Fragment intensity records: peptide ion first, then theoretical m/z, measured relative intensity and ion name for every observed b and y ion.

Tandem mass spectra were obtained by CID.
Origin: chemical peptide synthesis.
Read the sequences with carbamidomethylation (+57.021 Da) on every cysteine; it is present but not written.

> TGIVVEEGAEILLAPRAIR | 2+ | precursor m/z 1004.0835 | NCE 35
288.203 (0.01) [y2]
359.240 (0.07) [y3]
371.229 (0.05) [b4]
470.297 (0.06) [b5]
511.845 (0.15) [y9++]
515.341 (0.03) [y4]
576.367 (0.03) [y10++]
599.340 (0.04) [b6]
612.394 (0.26) [y5]
640.396 (0.95) [y12++]
683.431 (0.32) [y6]
704.917 (0.76) [y13++]
728.383 (0.11) [b7]
769.438 (0.10) [y14++]
785.404 (0.08) [b8]
796.515 (0.17) [y7]
818.973 (0.22) [y15++]
856.441 (0.11) [b9]
860.486 (0.08) [b17++]
868.507 (0.45) [y16++]
909.599 (0.31) [y8]
925.049 (0.17) [y17++]
953.560 (0.23) [y18++]
985.484 (1.00) [b10]
1022.683 (0.43) [y9]
1098.568 (0.23) [b11]
1151.726 (0.21) [y10]
1211.652 (0.16) [b12]
1222.763 (0.08) [y11]
1279.784 (0.30) [y12]
1324.736 (0.04) [b13]
1395.773 (0.04) [b14]
1408.827 (0.11) [y13]
1492.826 (0.01) [b15]
1537.870 (0.14) [y14]
1636.938 (0.06) [y15]
1648.927 (0.12) [b16]
1719.964 (0.09) [b17]
1736.006 (0.01) [y16]
1833.048 (0.41) [b18]

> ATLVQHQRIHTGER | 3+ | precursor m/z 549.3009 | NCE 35
173.092 (0.02) [b2]
175.119 (0.06) [y1]
181.095 (0.01) [y3++]
286.176 (0.05) [b3]
300.148 (0.02) [y5++]
304.162 (0.01) [y2]
356.690 (0.01) [y6++]
361.183 (0.02) [y3]
385.245 (0.06) [b4]
434.741 (0.17) [y7++]
462.231 (0.10) [y4]
467.764 (0.14) [b8++]
498.770 (0.39) [y8++]
513.303 (0.07) [b5]
524.307 (0.08) [b9++]
567.300 (0.39) [y9++]
592.836 (0.08) [b10++]
599.290 (0.10) [y5]
631.329 (1.00) [y10++]
643.360 (0.02) [b11++]
650.362 (0.09) [b6]
671.871 (0.11) [b12++]
680.863 (0.58) [y11++]
712.374 (0.06) [y6]
736.392 (0.15) [b13++]
737.405 (0.97) [y12++]
778.421 (0.04) [b7]
787.929 (0.06) [y13++]
868.475 (0.01) [y7]
934.522 (0.01) [b8]
996.533 (0.01) [y8]
1047.606 (0.01) [b9]
1133.592 (0.01) [y9]
1184.665 (0.01) [b10]
1261.651 (0.01) [y10]

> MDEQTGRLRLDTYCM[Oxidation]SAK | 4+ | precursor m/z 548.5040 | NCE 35
218.150 (0.01) [y2]
247.075 (0.02) [b2]
305.182 (0.01) [y3]
306.628 (0.01) [y5++]
376.117 (0.01) [b3]
388.159 (0.01) [y6++]
409.677 (0.01) [b7++]
439.219 (0.02) [b11+++]
452.217 (0.01) [y4]
458.557 (0.01) [y11+++]
466.219 (0.01) [b8++]
472.902 (0.01) [b12+++]
496.197 (0.01) [y8++]
504.176 (0.01) [b4]
510.590 (0.01) [y12+++]
527.256 (0.01) [b13+++]
529.597 (0.01) [y13+++]
544.269 (0.01) [b9++]
600.811 (0.01) [b10++]
605.224 (0.01) [b5]
605.966 (0.06) [y15+++]
612.248 (0.02) [y5]
629.611 (0.01) [b15+++]
630.789 (0.01) [y10++]
648.980 (0.13) [y16+++]
658.325 (0.01) [b11++]
658.622 (0.01) [b16+++]
662.245 (0.01) [b6]
682.301 (0.02) [b17+++]
687.323 (1.00) [y17+++]
687.331 (1.00) [y11++]
708.849 (0.04) [b12++]
765.382 (0.01) [y12++]
775.311 (0.01) [y6]
790.380 (0.02) [b13++]
818.346 (0.01) [b7]
844.416 (0.01) [y14++]
870.396 (0.01) [b14++]
876.359 (0.01) [y7]
908.446 (0.01) [y15++]
931.430 (0.01) [b8]
987.429 (0.01) [b16++]
1104.470 (0.01) [y9]

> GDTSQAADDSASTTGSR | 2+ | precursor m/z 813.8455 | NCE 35
262.151 (0.01) [y2]
274.103 (0.02) [b3]
319.172 (0.12) [y3]
361.135 (0.02) [b4]
420.220 (0.23) [y4]
441.202 (0.03) [y9++]
489.194 (0.12) [b5]
521.268 (0.29) [y5]
534.234 (0.01) [y11++]
560.231 (0.22) [b6]
608.300 (0.63) [y6]
631.268 (0.27) [b7]
633.781 (0.11) [y13++]
677.297 (0.12) [y14++]
679.337 (0.27) [y7]
727.821 (0.22) [y15++]
746.295 (0.18) [b8]
766.369 (0.36) [y8]
785.335 (0.01) [y16++]
861.322 (0.16) [b9]
881.396 (0.38) [y9]
948.354 (0.13) [b10]
996.423 (0.94) [y10]
1019.391 (0.28) [b11]
1067.460 (1.00) [y11]
1106.423 (0.12) [b12]
1138.497 (0.82) [y12]
1207.471 (0.10) [b13]
1266.556 (0.09) [y13]
1308.519 (0.08) [b14]
1353.588 (0.02) [y14]
1365.540 (0.03) [b15]
1452.572 (0.04) [b16]
1454.635 (0.01) [y15]

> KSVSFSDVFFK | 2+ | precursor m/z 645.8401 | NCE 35
216.134 (0.03) [b2]
294.181 (0.20) [y2]
315.203 (0.04) [b3]
318.671 (0.01) [b6++]
328.176 (0.01) [y5++]
376.185 (0.01) [b7++]
402.235 (0.02) [b4]
425.719 (0.01) [b8++]
441.250 (0.16) [y3]
445.226 (0.01) [y7++]
499.253 (0.01) [b9++]
538.277 (0.01) [y9++]
540.318 (0.64) [y4]
549.303 (0.05) [b5]
572.787 (0.02) [b10++]
581.793 (0.01) [y10++]
655.345 (0.04) [y5]
742.377 (0.24) [y6]
751.362 (0.47) [b7]
850.430 (0.11) [b8]
889.445 (0.25) [y7]
976.477 (0.54) [y8]
997.499 (0.33) [b9]
1075.546 (0.39) [y9]
1144.567 (0.30) [b10]
1162.578 (1.00) [y10]